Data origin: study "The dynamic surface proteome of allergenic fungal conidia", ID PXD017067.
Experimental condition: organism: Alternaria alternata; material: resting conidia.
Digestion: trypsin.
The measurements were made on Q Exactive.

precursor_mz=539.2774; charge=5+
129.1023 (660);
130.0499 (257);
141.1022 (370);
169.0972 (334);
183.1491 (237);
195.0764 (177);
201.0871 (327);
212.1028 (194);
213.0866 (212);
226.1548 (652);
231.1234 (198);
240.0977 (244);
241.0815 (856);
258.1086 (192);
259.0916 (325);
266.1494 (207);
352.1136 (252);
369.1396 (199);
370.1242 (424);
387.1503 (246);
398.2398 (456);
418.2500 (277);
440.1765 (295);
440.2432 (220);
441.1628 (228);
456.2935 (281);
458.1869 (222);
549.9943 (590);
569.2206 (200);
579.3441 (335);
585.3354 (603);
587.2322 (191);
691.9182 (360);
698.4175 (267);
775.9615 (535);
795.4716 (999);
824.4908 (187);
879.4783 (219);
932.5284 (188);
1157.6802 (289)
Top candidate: QEEAEEEEAPPAPKPKHPLEALPR (confident)
Formula: C118H186N32O40 | Mass error: +0.1 ppm | Explained intensity: 79% | Bonds covered: 13 of 23 | Precursor neutral mass: 2691.351 Da
Assignments:
456.2935: y4+
585.3354: y5+
698.4175: y6+
795.4716: y7+
398.2398: y7++
932.5284: y8+
1157.6802: y10+
579.3441: y10++
691.9182: y12++
775.9615: y14++
824.4908: y15++
549.9943: y15+++
258.1086: b2+
387.1503: b3+
458.1869: b4+
587.2322: b5+
240.0977: b2-H2O+
241.0815: b2-NH3+
369.1396: b3-H2O+
370.1242: b3-NH3+
440.1765: b4-H2O+
441.1628: b4-NH3+
569.2206: b5-H2O+
141.1022: internal AP-CO
169.0972: internal AP
201.0871: internal EA
226.1548: internal PK
259.0916: internal EE
266.1494: internal APP